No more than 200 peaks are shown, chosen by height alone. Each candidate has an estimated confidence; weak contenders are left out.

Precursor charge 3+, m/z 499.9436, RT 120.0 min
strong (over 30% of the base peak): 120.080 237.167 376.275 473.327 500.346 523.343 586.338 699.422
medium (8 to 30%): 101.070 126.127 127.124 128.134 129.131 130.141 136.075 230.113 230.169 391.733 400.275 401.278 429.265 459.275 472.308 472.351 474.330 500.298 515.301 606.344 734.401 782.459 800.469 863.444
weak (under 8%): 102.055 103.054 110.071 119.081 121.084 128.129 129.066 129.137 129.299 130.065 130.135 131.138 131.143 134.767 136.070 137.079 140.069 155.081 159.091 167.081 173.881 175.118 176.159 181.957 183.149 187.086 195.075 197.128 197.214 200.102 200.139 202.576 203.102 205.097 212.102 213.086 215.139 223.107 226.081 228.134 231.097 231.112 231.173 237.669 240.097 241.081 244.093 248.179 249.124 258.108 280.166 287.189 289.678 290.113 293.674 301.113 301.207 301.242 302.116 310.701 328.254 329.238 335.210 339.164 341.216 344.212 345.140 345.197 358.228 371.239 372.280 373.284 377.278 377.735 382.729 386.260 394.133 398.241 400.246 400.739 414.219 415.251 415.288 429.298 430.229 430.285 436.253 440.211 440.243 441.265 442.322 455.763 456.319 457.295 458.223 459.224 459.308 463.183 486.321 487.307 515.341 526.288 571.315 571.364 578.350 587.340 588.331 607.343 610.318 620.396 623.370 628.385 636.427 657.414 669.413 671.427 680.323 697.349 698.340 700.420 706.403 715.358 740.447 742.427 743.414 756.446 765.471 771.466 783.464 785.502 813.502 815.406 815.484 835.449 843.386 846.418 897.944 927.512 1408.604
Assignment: TENLLGSYFPK[+229.1629]
How sure: 0.99
Calculated mass: 1496.8078 Da
Mass error: +0.8 ppm
Matched intensity: 41%
Cleavages seen: 8 of 10
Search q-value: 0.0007
Source protein: Proteasome activator complex subunit 1 (PSME1, A0ABI7ZZE2)
Measured neutral mass: 1496.809 Da
Annotated peaks:
473.327,y2
120.080,imm. F
376.275,y1
237.167,y2²⁺
136.075,imm. Y
230.169,whole tag
474.330,y2+i
129.131,reporter
127.124,reporter
130.141,reporter
128.134,reporter
126.127,reporter
102.055,imm. E
131.138,reporter
458.223,b4
231.097,b2
345.140,b3
121.084,imm. F+i
237.669,y2²⁺+i
377.278,y1+i
620.396,y3
137.079,imm. Y+i
203.102,a2
430.229,a4
697.349,b7-H2O
129.137,reporter
130.135,reporter
927.512,y6
459.224,b4+i
440.211,b4-H2O
715.358,b7
213.086,b2-H2O
610.318,b6-H2O
231.173,whole tag+i
341.216,internal NLL
698.340,b7-NH3
131.143,reporter
398.241,internal NLLG
128.129,reporter
310.701,y3²⁺

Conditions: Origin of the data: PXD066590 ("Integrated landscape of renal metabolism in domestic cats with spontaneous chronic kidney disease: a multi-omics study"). In terms of species, the sample is from Felis catus. Sample conditions: material: kidney cortex. Enzymatic digestion was performed using trypsin. These spectra were measured on Orbitrap Fusion Lumos.